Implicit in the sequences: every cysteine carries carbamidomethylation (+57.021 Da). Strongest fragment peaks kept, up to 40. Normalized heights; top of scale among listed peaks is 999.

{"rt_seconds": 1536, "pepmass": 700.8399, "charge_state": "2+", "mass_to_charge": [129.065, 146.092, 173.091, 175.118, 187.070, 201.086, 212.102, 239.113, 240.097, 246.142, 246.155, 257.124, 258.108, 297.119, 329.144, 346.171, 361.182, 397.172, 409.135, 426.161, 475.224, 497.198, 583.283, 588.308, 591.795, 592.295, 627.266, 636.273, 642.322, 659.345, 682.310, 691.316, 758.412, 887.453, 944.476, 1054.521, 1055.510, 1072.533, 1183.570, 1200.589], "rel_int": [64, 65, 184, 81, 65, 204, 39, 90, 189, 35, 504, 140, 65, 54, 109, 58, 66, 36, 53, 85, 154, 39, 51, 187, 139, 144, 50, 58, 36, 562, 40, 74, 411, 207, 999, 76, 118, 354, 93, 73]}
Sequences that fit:
1) AEQQGEVALNDAR	99%
Mods: none | Precursor error: -2.8 ppm | Share of listed intensity explained: 86% | Cleavages seen: 11 of 12 | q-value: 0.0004 | Residues the ladder does not order: A1-E2
Marked peaks: {"y9": 944.476, "y6": 659.345, "y2": 246.155, "y7": 758.412, "y10": 1072.533, "y8": 887.453, "b2": 201.086, "int(EQ-18)": 240.097, "y5": 588.308, "a2": 173.091, "y4": 475.224, "y11-18^2 13C": 592.295, "int(QQ)": 257.124, "y11-18^2": 591.795, "y10-17": 1055.510, "b3": 329.144, "y11-17": 1183.570, "y1": 175.118, "y10-18": 1054.521, "y11": 1200.589, "y3": 361.182, "int(EQ)": 258.108, "int(GE)": 187.070, "b5-17": 497.198, "y6-17": 642.322}

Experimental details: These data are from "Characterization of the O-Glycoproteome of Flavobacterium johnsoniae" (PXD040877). The sample analysed here came from Flavobacterium johnsoniae UW101. Recorded for this sample: strain: UW101; extract: SDS-PAGE gel bands, trypsin digest. The protein sample was treated with trypsin for digestion. MS/MS acquired on Orbitrap Fusion Lumos.